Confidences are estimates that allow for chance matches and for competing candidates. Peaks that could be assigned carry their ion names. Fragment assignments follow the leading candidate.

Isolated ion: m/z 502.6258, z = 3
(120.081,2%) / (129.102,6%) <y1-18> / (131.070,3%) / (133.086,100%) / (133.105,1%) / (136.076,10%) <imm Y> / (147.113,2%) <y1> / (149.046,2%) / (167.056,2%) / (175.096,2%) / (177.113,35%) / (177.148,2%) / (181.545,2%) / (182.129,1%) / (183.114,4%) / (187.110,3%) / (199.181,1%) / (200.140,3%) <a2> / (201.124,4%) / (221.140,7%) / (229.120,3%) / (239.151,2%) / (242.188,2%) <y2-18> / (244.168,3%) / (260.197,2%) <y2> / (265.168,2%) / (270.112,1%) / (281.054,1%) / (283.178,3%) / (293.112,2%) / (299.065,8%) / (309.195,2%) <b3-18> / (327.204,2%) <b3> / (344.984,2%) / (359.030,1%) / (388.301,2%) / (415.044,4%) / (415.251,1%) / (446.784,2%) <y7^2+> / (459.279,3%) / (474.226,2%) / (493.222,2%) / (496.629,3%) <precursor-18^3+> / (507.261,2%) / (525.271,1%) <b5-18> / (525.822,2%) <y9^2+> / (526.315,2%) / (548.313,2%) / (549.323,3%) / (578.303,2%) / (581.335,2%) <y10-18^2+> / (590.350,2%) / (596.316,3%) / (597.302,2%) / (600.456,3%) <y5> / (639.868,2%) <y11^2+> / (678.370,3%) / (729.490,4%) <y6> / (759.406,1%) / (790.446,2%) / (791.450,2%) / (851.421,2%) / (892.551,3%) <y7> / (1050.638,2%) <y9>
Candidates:
1. QVVESAYEVIKLK (confident)
Modified residues: none
Formula: C69H116N16O21
Precursor mass error: +3.6 ppm
Share of listed intensity explained: 18%
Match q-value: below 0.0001
Protein match: L-lactate dehydrogenase A chain (LDHA, P00338)
Organism: Homo sapiens
Neutral mass: 1504.856 Da
Order taken from the database: Q1-V2, S5-A6, V9-K11

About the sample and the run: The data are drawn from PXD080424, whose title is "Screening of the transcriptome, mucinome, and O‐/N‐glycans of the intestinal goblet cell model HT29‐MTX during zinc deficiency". Sample origin: Homo sapiens. Digested with trypsin. Which instrument and fragmentation? Orbitrap Eclipse and HCD.